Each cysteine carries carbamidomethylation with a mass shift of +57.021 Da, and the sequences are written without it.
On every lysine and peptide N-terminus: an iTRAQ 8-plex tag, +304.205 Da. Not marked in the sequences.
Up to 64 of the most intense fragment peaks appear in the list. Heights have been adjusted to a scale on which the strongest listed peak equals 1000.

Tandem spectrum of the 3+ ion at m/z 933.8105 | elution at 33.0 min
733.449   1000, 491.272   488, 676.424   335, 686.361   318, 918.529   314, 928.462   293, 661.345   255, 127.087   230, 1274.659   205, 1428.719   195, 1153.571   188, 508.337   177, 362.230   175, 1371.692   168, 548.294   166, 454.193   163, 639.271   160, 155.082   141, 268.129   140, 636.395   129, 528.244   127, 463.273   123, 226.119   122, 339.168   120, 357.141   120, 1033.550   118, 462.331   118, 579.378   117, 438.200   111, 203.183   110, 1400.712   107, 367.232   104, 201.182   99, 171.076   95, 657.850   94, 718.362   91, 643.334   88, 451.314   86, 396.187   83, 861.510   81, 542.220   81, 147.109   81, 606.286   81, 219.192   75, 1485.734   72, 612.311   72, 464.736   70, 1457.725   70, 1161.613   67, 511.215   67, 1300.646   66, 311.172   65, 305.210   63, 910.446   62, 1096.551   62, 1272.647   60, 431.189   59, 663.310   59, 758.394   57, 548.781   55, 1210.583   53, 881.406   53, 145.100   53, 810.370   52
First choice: GEP(ox)GPP(ox)GPAGFPGAP(ox)GQNGEPGAK [65%]
Precursor neutral mass: 2798.410 Da
Fragment assignments: 451.314 [y(1)] | 579.378 [y(3)] | 676.424 [y(4)] | 1161.613 [y(9)] | 1274.659 [y(10)] | 362.230 [b(1)] | 491.272 [b(2)] | 661.345 [b(4)] | 758.394 [b(5)] | 928.462 [b(7)] | 1096.551 [b(9)] | 1153.571 [b(10)] | 1300.646 [b(11)] | 1210.583 [y(23)-H2O 2+] | 643.334 [b(4)-H2O] | 910.446 [b(7)-H2O] | 463.273 [a(2)] | 1272.647 [a(11)] | 226.119 [GPA internal] | 268.129 [P(ox)GP internal] | 396.187 [P(ox)GPAG internal] | 305.210 [whole tag]

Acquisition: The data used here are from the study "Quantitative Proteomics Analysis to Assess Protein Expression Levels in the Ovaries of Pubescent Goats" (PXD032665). The sample material stems from Capra hircus. Recorded for this sample: strain: Anhui white goat; material: ovary; itraq mix: prepubertal and pubertal ovaries. The proteins had been digested by trypsin. The instrument used was Q Exactive HF.